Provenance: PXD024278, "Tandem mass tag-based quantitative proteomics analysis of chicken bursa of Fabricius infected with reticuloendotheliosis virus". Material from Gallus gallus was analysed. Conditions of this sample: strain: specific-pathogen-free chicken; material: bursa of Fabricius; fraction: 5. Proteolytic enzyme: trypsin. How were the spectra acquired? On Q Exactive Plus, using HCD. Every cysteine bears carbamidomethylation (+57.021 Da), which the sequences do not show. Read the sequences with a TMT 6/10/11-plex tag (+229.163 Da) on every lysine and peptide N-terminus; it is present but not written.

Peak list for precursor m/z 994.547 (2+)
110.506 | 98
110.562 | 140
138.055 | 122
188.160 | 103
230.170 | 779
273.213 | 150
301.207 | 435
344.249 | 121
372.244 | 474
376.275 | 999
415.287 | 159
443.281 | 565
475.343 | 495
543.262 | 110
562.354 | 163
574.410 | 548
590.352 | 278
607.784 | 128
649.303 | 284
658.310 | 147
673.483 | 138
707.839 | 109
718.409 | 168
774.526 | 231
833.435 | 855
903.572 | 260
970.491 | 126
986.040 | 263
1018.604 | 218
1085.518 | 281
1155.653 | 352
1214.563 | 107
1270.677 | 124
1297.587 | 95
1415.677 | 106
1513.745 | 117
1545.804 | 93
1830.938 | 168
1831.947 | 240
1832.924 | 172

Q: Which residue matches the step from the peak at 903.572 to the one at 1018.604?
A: The spacing comes out at 115.032. That corresponds to aspartate (D), residue mass 115.027.

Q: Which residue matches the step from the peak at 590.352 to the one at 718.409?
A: A gap of 128.057 fits glutamine (Q), residue mass 128.059.

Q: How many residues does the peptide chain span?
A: 14 residues in total.

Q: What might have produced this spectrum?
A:
1) AAAFQDHDETVVVK, confident

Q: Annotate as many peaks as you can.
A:
230.170: cleaved tag
273.213: a1
301.207: b1
344.249: a2
372.244: b2
376.275: y1
415.287: a3
443.281: b3
475.343: y2
543.262: b8²⁺
562.354: a4
574.410: y3
590.352: b4
607.784: b9²⁺
649.303: b10-H2O²⁺
658.310: b10²⁺
673.483: y4
707.839: b11²⁺
718.409: b5
774.526: y5
833.435: b6
903.572: y6
970.491: b7
986.040: precursor-NH3²⁺
1018.604: y7
1085.518: b8
1155.653: y8
1214.563: b9
1270.677: y9
1297.587: b10-H2O
1513.745: b12
1545.804: y11

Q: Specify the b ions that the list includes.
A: b1, b2, b3, b4, b5, b6, b7, b8, b9, b10, b11 and b12.